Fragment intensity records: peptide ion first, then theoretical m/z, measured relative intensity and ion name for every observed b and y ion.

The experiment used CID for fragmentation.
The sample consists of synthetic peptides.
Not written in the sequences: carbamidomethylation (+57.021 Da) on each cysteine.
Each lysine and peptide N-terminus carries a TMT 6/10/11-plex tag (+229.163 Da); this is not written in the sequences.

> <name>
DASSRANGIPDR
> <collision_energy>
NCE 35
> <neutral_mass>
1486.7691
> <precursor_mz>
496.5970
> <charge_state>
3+
175.119 = 26 y1
345.197 = 10 b1
371.696 = 2 y7^2
373.703 = 9 b5^2
387.199 = 10 y3
409.222 = 2 b6^2
416.234 = 3 b2
449.746 = 3 y8^2
466.243 = 6 b7^2
503.266 = 2 b3
551.296 = 25 b9^2
557.304 = 4 y5
572.297 = 24 y11^2
590.298 = 3 b4
599.823 = 2 b10^2
657.336 = 100 b11^2
671.347 = 4 y6
742.384 = 5 y7

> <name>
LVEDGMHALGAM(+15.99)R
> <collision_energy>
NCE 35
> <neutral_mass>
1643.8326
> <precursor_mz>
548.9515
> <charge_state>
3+
386.200 = 67 y7^2
393.191 = 4 y3
442.323 = 4 b2
450.213 = 41 y4
451.720 = 7 y8^2
480.231 = 78 y9^2
506.260 = 100 b7^2
537.745 = 30 y10^2
541.779 = 41 b8^2
563.297 = 44 y5
571.365 = 26 b3
598.321 = 41 b9^2
626.831 = 11 b10^2
634.334 = 56 y6
651.800 = 4 y12^2
662.350 = 7 b11^2
686.392 = 85 b4
735.868 = 15 b12^2
743.414 = 19 b5
771.393 = 7 y7
874.454 = 52 b6

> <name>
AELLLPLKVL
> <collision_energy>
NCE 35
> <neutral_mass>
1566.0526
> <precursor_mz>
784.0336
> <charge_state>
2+
301.207 = 7 b1
430.250 = 24 b2
543.334 = 31 b3
569.412 = 2 y8^2
588.428 = 9 y3
656.418 = 67 b4
668.952 = 74 b8^2
701.512 = 3 y4
718.486 = 80 b9^2
769.502 = 80 b5
798.565 = 100 y5
866.555 = 2 b6
911.649 = 39 y6
979.639 = 4 b7
1024.733 = 22 y7
1137.817 = 16 y8
1266.860 = 7 y9

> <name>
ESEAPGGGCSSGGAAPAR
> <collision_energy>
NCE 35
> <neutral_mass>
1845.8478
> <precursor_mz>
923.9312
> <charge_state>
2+
343.209 = 4 y3
359.213 = 8 b1
414.246 = 2 y4
446.245 = 12 b2
485.283 = 1 y5
542.305 = 2 y6
575.287 = 68 b3
599.326 = 4 y7
601.273 = 3 y14^2
646.325 = 56 b4
686.358 = 4 y8
743.377 = 3 b5
744.828 = 2 y17^2
773.390 = 6 y9
800.399 = 2 b6
857.420 = 5 b7
914.442 = 9 b8
933.421 = 3 y10
990.442 = 8 y11
1047.464 = 7 y12
1074.472 = 4 b9
1104.485 = 7 y13
1161.504 = 2 b10
1201.538 = 100 y14
1248.536 = 1 b11
1272.575 = 34 y15
1305.558 = 2 b12
1362.579 = 1 b13
1401.618 = 5 y16
1433.616 = 6 b14
1488.650 = 14 y17
1504.654 = 11 b15
1672.743 = 2 b17

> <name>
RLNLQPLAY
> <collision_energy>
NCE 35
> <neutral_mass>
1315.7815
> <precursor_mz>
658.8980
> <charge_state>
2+
253.118 = 2 y2
363.745 = 1 b4^2
386.271 = 2 b1
427.774 = 15 b5^2
463.255 = 15 y4
476.301 = 25 b6^2
532.843 = 70 b7^2
568.361 = 100 b8^2
613.398 = 2 b3
726.482 = 5 b4
854.541 = 42 b5
1064.678 = 4 b7
1135.715 = 2 b8

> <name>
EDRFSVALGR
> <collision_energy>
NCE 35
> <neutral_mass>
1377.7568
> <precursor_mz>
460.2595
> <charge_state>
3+
173.116 = 1 y3^2
175.119 = 9 y1
232.140 = 5 y2
258.169 = 2 y5^2
301.685 = 5 y6^2
315.674 = 43 b3^2
345.224 = 17 y3
359.213 = 38 b1
375.219 = 3 y7^2
389.208 = 6 b4^2
416.262 = 45 y4
432.724 = 8 b5^2
453.269 = 100 y8^2
474.240 = 52 b2
482.258 = 7 b6^2
510.783 = 61 y9^2
515.330 = 22 y5
517.777 = 42 b7^2
574.319 = 40 b8^2
602.362 = 66 y6
749.430 = 21 y7
1034.547 = 2 b7

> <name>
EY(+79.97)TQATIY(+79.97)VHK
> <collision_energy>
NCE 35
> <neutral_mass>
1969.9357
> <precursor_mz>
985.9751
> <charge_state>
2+
359.213 = 14 b1
376.276 = 39 y1
513.335 = 33 y2
602.242 = 11 b2
612.403 = 32 y3
685.358 = 9 y9^2
703.290 = 10 b3
798.341 = 2 b10^2
806.872 = 4 y10^2
831.349 = 24 b4
855.433 = 40 y4
902.386 = 24 b5
968.517 = 100 y5
1003.434 = 4 b6
1069.564 = 22 y6
1116.518 = 7 b7
1140.602 = 16 y7
1268.660 = 2 y8
1359.547 = 13 b8
1369.708 = 6 y9
1458.616 = 17 b9
1595.675 = 18 b10
1612.738 = 5 y10